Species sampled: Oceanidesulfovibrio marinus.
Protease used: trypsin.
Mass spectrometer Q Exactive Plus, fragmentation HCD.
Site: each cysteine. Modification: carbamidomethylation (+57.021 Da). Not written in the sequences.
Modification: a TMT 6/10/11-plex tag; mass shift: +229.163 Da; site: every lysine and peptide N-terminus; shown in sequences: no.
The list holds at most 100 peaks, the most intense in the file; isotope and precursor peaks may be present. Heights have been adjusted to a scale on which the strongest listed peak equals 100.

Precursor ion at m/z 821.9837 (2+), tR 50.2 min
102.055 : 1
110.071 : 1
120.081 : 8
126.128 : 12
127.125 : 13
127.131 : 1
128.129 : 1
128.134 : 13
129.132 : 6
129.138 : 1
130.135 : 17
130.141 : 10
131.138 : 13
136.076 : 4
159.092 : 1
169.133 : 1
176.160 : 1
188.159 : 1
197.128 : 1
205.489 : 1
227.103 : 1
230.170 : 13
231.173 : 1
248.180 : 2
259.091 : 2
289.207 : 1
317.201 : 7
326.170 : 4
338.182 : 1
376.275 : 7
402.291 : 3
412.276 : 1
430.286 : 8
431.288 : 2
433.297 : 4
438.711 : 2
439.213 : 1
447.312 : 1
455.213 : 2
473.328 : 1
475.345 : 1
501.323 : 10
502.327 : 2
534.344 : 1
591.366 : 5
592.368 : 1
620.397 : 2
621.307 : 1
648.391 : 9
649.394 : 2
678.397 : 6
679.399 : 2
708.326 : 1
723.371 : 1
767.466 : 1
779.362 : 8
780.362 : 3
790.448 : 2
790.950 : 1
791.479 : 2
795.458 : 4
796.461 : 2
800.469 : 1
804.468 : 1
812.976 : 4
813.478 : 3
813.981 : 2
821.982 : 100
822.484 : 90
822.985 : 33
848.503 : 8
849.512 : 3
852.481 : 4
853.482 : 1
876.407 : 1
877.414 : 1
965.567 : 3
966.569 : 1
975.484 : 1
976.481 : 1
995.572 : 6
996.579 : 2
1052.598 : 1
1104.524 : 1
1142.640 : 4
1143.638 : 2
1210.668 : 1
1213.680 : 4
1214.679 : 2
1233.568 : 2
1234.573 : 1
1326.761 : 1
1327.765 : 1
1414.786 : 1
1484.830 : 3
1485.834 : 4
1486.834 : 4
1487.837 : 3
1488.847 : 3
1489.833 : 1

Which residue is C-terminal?
Lysine (K)

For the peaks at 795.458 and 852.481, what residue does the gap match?
Between the peaks lies a gap of 57.023, matching glycine (G), for which the residue mass is 57.021.

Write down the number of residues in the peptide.
Length: 12 residues.

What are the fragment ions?
376.28 y1 +K | 433.30 y2 +G | 534.34 y3 +T | 591.37 y4 +G | 678.40 y5 +S | 791.48 y6 +L | 848.50 y7 +G | 995.57 y8 +F | 1142.64 y9 +F | 1213.68 y10 +A | 1326.76 y11 +I | 317.20 b1 +S | 430.29 b2 +I | 501.32 b3 +A | 648.39 b4 +F | 795.46 b5 +F | 852.48 b6 +G | 965.57 b7 +L | 1052.60 b8 +S | 1210.67 b10 +GT | 412.28 b2-H2O | 289.21 a1 | 402.29 a2 | 473.33 a3 | 620.40 a4 | 767.47 a5 | 812.98 parent-H2O^2 | 821.98 parent^2 | 120.08 imm. F | 230.17 intact tag | 126.13 tag reporter | 127.13 tag reporter | 127.13 tag reporter | 128.13 tag reporter | 128.13 tag reporter | 129.13 tag reporter | 129.14 tag reporter | 130.14 tag reporter | 130.14 tag reporter | 131.14 tag reporter | 231.17 intact tag M+1 | 431.29 b2 M+1 | 502.33 b3 M+1 | 592.37 y4 M+1 | 649.39 b4 M+1 | 679.40 y5 M+1 | 796.46 b5 M+1 | 813.48 parent-H2O^2 M+1 | 813.98 parent-H2O^2 M+2 | 822.48 parent^2 M+1 | 822.99 parent^2 M+2 | 849.51 y7 M+1 | 853.48 b6 M+1 | 966.57 b7 M+1 | 996.58 y8 M+1 | 1143.64 y9 M+1 | 1214.68 y10 M+1 | 1327.77 y11 M+1

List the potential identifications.
SIAFFGLSGTGK [firm]

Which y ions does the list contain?
y1, y2, y3, y4, y5, y6, y7, y8, y9, y10 and y11.

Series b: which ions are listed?
b1, b2, b3, b4, b5, b6, b7, b8 and b10.